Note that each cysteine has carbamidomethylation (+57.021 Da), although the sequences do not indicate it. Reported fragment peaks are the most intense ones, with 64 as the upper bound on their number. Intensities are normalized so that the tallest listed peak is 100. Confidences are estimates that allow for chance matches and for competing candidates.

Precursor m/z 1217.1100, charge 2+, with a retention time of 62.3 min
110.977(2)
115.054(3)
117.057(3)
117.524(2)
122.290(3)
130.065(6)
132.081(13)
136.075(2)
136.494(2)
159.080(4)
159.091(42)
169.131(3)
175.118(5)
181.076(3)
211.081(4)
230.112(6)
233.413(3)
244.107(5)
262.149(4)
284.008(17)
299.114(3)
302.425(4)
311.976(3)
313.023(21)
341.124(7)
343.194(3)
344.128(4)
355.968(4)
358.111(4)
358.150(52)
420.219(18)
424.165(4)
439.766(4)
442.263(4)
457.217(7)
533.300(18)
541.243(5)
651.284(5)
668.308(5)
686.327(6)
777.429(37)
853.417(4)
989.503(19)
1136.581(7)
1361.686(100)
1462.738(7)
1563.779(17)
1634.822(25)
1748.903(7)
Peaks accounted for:
* 175.118 = y1
* 262.149 = y2
* 420.219 = y4
* 533.300 = y5
* 777.429 = y7
* 989.503 = y9
* 1136.581 = y10
* 1361.686 = y12
* 1462.738 = y13
* 1563.779 = y14
* 1634.822 = y15
* 358.150 = b3
* 457.217 = b4
* 686.327 = b6
* 341.124 = b3-NH3
* 541.243 = b5-NH3
* 668.308 = b6-H2O
* 853.417 = b8-NH3
* 230.112 = internal-TQ
* 244.107 = internal-GW
* 343.194 = internal-TQI
* 344.128 = internal-PDM
* 442.263 = internal-VTQI
* 159.091 = immonium W
Peptide candidates:
1. NGWVTQIATTPQFPDMILSASR | 99%
Mods: none
Molecular formula: C108H169N29O33S
Calculated mass: 2432.2158 Da
Source protein: Small ribosomal subunit protein RACK1 (RACK1, P63244)
Position in protein: 15-36
Stretches of unproven order: N1-W3, T5-Q6, P11-Q12, P14-D15, M16-I17, S19-A20

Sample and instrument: The sample is from Homo sapiens. How were the ions fragmented? By HCD.